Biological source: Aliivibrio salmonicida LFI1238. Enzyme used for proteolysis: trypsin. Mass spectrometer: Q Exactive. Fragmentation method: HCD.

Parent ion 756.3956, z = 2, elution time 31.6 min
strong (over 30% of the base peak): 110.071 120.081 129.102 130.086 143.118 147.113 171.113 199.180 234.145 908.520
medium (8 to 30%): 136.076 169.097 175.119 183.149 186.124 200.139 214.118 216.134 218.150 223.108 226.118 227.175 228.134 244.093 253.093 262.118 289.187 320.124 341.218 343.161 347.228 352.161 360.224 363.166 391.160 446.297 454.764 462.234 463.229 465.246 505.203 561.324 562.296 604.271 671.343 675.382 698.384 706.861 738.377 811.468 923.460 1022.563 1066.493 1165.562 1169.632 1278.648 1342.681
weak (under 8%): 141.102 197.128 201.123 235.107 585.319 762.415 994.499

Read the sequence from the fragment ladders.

With m/z 756.3956 and charge 2+, the precursor has a neutral mass of 1510.777 Da.

y-ion ladder, read starting at the C-terminus, from H2O plus a proton (19.018):
y1 147.113: +128.095 = K
y2 234.145: +87.032 = S
y3 347.228: +113.083 = L/I
y4 446.297: +99.069 = V
y5 561.324: +115.027 = D
y6 698.384: +137.060 = H
y7 811.468: +113.084 = L/I
y8 908.520: +97.052 = P
y9 1022.563: +114.043 = N
y10 1169.632: +147.069 = F
MH+ - last y ion: 342.15 = an unread stretch

Beginning at a proton (1.007), read the b ions from the N-terminus:
b2 171.113: +170.106 = a mass that would fit A + V, or G + L/I
b3 228.134: +57.021 = G
b4 343.161: +115.027 = D
b6 604.271: +261.110 = a mass that would fit F + N
b? 1066.493: +462.222 = an unread stretch
b? 1165.562: +99.069 = V
b? 1278.648: +113.086 = L/I
Difference between MH+ less water and the last b ion: 215.13 = a mass that would fit K + S

The steps fix <170.106>GDFNPLHDVLSK, where a mass stands for residues that they leave open. Read L as L or I.

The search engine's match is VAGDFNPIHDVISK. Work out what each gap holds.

Gap 170.106 -> VA (170.106)
Whole peptide: calculated 1510.778 Da, measured 1510.777.

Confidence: 0.99
What each peak is:
147.113	y_1 +K
234.145	y_2 +S
347.228	y_3 +I
446.297	y_4 +V
561.324	y_5 +D
698.384	y_6 +H
811.468	y_7 +I
908.520	y_8 +P
454.764	y_8 2+
1022.563	y_9 +N
1169.632	y_10 +F
585.319	y_10 2+
671.343	y_12 2+ +GD
706.861	y_13 2+ +A
171.113	b_2 +VA
228.134	b_3 +G
343.161	b_4 +D
604.271	b_6 +FN
1066.493	b_10
1165.562	b_11 +V
1278.648	b_12 +I
129.102	y_1-H2O
130.086	y_1-NH3
216.134	y_2-H2O
143.118	a_2
200.139	a_3
201.123	IS internal
244.093	AGD internal
253.093	HD internal
262.118	FN internal
320.124	GDF internal
352.161	HDV internal
391.160	AGDF internal
463.229	PIHD internal
465.246	IHDV internal
562.296	PIHDV internal
675.382	PIHDVI internal
110.071	imm. H
120.081	imm. F